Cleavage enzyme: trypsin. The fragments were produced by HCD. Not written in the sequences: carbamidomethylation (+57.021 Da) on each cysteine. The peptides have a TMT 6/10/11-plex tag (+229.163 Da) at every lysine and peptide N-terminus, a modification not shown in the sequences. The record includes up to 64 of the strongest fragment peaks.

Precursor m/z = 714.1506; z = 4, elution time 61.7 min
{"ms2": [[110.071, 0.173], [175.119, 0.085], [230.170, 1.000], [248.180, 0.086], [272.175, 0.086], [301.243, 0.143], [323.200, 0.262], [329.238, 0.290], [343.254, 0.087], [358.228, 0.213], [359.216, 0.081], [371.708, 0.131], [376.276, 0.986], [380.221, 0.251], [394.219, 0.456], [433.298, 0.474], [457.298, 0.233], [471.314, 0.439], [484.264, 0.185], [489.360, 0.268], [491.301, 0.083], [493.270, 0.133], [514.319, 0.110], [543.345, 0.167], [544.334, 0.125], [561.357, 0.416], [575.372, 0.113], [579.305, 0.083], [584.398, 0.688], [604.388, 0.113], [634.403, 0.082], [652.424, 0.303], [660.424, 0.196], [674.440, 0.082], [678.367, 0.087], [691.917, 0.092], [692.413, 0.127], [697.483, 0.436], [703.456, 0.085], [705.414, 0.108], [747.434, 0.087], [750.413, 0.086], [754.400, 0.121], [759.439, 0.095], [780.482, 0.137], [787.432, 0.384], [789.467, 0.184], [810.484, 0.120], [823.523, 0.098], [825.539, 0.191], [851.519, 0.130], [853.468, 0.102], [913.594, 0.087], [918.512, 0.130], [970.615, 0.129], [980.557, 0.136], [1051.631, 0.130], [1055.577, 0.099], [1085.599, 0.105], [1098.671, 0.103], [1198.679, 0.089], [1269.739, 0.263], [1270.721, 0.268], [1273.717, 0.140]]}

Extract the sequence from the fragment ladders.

The precursor's neutral mass is 2852.573 Da, given m/z 714.1506 and charge 4+.

In the y series, reading runs from the C-terminus and begins at water plus a proton (19.018):
y1 376.276: +357.258 = K(+229.16)
y2 433.298: +57.022 = G
y3 561.357: +128.059 = Q
y4 660.424: +99.067 = V
y5 789.467: +129.043 = E
y6 918.512: +129.045 = E
y7 1055.577: +137.065 = H
Interval from the last y ion to the full peptide (MH+): 1798.00 = a gap, not read here

Reading from the N-terminal end, the b series starts at a proton (1.007):
b1 358.228: +357.221 = Q with the terminal +229.16
b2 471.314: +113.086 = L/I
b3 584.398: +113.084 = L/I
b4 697.483: +113.085 = L/I
b5 825.539: +128.056 = Q

From b 825.539, y 1055.577 and the neutral mass: 973.47 = a gap, not read here

Result: QLLLQ(973.47 Da)HEEVQGK, incomplete where a mass is shown. L stands for leucine or isoleucine, which have the same mass.

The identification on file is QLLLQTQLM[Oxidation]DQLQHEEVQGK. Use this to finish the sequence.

Gap 973.47 -> TQLM[Oxidation]DQLQ (973.454)
Whole peptide: calculated 2852.547 Da, measured 2852.573.

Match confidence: fairly confident, 90%
Peak annotations:
376.276 → y(1)
433.298 → y(2)
561.357 → y(3)
660.424 → y(4)
789.467 → y(5)
918.512 → y(6)
1055.577 → y(7)
358.228 → b(1)
471.314 → b(2)
584.398 → b(3)
697.483 → b(4)
825.539 → b(5)
543.345 → y(3)-H2O
544.334 → y(3)-NH3
110.071 → imm. H
230.170 → tag ion